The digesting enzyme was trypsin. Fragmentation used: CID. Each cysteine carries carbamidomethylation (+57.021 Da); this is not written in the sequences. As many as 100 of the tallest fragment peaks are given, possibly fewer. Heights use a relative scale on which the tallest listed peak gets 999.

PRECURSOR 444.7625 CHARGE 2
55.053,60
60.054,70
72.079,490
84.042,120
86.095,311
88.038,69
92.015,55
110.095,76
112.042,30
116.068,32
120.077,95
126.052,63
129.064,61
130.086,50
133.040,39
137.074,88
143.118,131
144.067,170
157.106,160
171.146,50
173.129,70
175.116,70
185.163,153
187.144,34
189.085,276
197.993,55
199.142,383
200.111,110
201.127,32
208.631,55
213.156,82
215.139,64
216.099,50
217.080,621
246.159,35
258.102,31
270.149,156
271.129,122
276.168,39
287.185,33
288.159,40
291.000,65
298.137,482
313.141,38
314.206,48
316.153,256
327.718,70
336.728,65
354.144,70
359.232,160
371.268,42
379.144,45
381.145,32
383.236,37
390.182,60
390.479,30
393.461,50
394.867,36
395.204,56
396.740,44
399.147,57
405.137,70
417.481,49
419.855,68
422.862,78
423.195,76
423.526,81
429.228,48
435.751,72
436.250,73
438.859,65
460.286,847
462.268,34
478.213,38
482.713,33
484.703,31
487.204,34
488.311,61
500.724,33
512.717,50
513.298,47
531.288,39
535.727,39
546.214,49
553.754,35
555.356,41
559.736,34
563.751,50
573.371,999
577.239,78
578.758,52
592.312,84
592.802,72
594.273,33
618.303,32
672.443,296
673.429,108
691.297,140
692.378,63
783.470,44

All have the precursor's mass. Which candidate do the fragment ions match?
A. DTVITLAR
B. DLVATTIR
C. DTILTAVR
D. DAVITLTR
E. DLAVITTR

A

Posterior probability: 0.90
Peak identities:
573.371	y5
460.286	y4
217.080	b2
72.079	imm V
298.137	b3-H2O
86.095	imm L/I
672.443	y6
189.085	a2
316.153	b3
157.106	y1-H2O
436.250	prec-NH3++
435.751	prec-H2O++
327.718	y6-H2O++
175.116	y1
88.038	a1
336.728	y6++
215.139	internal IT
314.206	internal TVI
429.228	b4
555.356	y5-H2O
288.159	a3
246.159	y2
187.144	internal IT-CO
287.185	y5++